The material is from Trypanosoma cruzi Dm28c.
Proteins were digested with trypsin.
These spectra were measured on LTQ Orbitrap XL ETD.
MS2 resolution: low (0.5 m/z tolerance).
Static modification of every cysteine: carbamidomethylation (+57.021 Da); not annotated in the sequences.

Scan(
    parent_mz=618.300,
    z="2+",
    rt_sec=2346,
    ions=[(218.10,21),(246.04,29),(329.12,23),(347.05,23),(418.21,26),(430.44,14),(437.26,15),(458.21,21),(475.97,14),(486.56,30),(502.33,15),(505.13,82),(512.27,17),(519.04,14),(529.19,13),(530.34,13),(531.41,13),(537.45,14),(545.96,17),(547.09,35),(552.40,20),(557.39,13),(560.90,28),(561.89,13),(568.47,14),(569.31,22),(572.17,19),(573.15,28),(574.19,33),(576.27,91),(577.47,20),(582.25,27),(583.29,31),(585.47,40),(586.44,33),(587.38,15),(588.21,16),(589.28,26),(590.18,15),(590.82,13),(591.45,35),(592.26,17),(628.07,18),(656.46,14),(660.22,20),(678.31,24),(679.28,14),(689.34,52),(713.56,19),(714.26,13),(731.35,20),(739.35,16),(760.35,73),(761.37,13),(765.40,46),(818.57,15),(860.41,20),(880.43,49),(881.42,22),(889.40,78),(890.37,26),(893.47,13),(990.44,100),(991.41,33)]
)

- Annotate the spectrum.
  * 218.10 = y_2 +AK
* 418.21 = y_4 +AE
* 505.13 = y_5 +S
* 576.27 = y_6 +A
* 689.34 = y_7 +I
* 760.35 = y_8 +A
* 889.40 = y_9 +E
* 990.44 = y_10 +T
* 246.04 = b_2 +NM
* 475.97 = b_4 +TE
* 547.09 = b_5 +A
* 660.22 = b_6 +I
* 731.35 = b_7 +A
* 458.21 = b_4-H2O
* 529.19 = b_5-H2O
* 714.26 = b_7-NH3
* 329.12 = b_3-H2O or y_3-H2O
* 347.05 = b_3 or y_3
* 761.37 = y_8 13C
* 890.37 = y_9 13C
* 991.41 = y_10 13C

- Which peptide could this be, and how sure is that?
  NMTEAIASAEAK
Certainty: 99%
Also possible: none

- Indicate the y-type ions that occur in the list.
  y2, y4, y5, y6, y7, y8, y9 and y10.